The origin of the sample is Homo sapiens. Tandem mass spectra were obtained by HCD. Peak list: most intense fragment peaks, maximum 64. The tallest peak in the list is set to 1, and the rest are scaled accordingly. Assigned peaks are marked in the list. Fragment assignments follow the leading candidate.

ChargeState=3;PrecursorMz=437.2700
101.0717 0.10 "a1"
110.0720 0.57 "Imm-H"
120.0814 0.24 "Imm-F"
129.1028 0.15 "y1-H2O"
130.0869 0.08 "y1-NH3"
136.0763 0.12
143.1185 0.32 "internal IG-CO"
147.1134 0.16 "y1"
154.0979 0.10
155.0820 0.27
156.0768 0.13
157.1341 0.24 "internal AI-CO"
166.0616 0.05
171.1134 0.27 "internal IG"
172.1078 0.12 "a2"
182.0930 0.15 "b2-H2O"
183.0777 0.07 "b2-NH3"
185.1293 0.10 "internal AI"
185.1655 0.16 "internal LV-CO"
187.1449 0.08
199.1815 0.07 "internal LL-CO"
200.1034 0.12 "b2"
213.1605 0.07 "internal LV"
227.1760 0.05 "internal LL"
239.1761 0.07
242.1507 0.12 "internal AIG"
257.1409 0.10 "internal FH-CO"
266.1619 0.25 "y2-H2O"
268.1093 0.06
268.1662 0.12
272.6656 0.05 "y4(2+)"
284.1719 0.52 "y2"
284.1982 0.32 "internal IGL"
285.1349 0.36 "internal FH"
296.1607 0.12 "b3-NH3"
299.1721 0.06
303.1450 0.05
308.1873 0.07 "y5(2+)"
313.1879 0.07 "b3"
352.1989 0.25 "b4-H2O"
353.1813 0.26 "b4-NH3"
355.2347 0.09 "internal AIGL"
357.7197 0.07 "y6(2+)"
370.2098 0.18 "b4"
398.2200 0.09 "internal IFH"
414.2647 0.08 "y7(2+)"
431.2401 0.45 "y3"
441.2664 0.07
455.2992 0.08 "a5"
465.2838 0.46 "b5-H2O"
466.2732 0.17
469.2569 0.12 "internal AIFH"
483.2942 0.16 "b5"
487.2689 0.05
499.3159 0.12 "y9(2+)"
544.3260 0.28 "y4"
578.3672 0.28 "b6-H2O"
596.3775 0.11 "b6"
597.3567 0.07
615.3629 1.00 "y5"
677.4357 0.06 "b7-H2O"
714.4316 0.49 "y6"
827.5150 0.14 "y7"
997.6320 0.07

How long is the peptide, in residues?
Number of residues: 12.

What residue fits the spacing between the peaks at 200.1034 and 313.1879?
A residue mass of 113.0841, that of leucine or isoleucine (L/I), matches the observed gap of 113.0845.

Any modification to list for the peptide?
Negative.

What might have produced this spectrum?
QAIGLLVAIFHK (prob. 0.99)

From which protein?
Protein S100-A6 (S100A6, P06703), residues 7 to 18.

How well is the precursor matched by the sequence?
Calculation gives m/z 437.2712, hence an error of -2.8 ppm.

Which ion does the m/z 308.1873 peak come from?
The m/z 308.1873 peak is y5(2+), meaning the last 5 residues (AIFHK), charge 2+.

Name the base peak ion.
m/z 615.3629 is labelled y5, which refers to the last 5 residues (AIFHK), charge 1+.